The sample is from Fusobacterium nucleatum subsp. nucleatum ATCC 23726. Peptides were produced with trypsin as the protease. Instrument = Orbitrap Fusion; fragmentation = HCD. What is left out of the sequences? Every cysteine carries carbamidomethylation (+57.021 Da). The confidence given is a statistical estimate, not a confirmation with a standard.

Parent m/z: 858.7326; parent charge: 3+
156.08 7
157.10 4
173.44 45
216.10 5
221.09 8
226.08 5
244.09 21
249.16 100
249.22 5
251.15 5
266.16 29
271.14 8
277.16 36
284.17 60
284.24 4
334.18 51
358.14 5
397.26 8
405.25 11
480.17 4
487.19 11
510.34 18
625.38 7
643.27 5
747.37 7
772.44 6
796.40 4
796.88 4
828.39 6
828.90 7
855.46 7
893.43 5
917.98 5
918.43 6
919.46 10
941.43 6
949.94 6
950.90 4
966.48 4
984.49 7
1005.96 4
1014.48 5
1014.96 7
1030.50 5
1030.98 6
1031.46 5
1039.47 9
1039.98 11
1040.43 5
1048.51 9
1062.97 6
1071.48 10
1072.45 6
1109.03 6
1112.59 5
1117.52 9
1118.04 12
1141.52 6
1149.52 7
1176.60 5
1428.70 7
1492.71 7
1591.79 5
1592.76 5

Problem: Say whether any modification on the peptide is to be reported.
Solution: Yes. To be listed: oxidation on M15.

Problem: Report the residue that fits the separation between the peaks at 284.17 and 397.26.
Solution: Difference 113.09, in line with leucine or isoleucine (L/I) (residue mass 113.08).

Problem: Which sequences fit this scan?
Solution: LYGVNENEYSNDKEM(+15.99)FDLIHK
Chance of being right: 99%

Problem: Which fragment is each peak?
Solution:
249.16 → a2
284.17 → y2
334.18 → b3
277.16 → b2
266.16 → y2-H2O
244.09 → int NE
510.34 → y4
1071.48 → y17 2+
919.46 → y7
1117.52 → y19-CH4SO 2+
1048.51 → y8
271.14 → int GVN
221.09 → int YG
397.26 → y3
1492.71 → y12
1149.52 → y19 2+
941.43 → y15-NH3 2+
949.94 → y15 2+
1062.97 → y17-NH3 2+
772.44 → y6
828.39 → y13 2+
226.08 → int NE-H2O
1176.60 → y9
216.10 → int NE-CO
1591.79 → y13-CH4SO
1030.50 → y8-H2O
157.10 → int GV
796.40 → y13-CH4SO 2+
480.17 → int YSND
1005.96 → y16-NH3 2+

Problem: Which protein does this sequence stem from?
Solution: Fructose-bisphosphate aldolase class 1 (fda, Q8RGH3), residues 31 to 51.

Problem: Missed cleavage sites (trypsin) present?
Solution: The missed-cleavage count is 1, with no cut after K13.

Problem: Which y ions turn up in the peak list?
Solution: y2, y3, y4, y6, y7, y8, y9, y12, y13, y15, y17 and y19.

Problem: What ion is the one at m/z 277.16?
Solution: The ion b2 gives the peak at m/z 277.16; it corresponds to the first 2 residues (LY), charge 1+.